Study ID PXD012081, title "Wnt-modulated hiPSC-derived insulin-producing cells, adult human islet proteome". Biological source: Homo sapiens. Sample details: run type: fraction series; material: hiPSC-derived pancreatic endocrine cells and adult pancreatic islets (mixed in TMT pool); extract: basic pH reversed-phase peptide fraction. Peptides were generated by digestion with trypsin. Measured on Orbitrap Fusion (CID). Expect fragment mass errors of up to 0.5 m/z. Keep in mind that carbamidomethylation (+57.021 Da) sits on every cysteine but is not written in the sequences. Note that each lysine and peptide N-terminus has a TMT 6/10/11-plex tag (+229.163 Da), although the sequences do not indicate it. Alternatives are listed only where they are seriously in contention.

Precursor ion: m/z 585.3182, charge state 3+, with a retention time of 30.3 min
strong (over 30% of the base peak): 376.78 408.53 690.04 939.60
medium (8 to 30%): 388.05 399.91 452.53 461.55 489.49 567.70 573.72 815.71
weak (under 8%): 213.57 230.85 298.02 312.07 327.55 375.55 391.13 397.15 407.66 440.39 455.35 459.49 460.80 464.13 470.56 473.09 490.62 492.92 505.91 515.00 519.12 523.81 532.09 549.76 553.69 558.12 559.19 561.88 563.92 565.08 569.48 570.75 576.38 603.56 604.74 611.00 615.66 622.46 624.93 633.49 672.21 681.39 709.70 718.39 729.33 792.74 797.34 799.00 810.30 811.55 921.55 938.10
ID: QTYSTEPN(+0.98)NLK
ID confidence: 90%
Lower-ranked matches: QTYSTEPNN(+0.98)LK [5%]
The doubt is over which residue is modified.
Formula: C71[13C]8H126N16[15N]2O26 | Precursor error: +1.6 ppm | Share of listed intensity explained: 57% | Source protein: Large ribosomal subunit protein eL28 (RPL28, P46779) | Protein positions: 23-33 | Species: Homo sapiens | Observed mass: 1752.933 Da
Annotation for the leading candidate: y5^2+ = 408.53; b6-H2O^2+ = 461.55; b6^2+ = 470.56; y6^2+ = 473.09; y2 = 489.49; y2 isotope = 490.62; b8^2+ = 576.38; y3 = 603.56; y3 isotope = 604.74; b3 = 622.46; b9^2+ = 633.49; b10^2+ = 690.04; y5 = 815.71; b6 = 939.60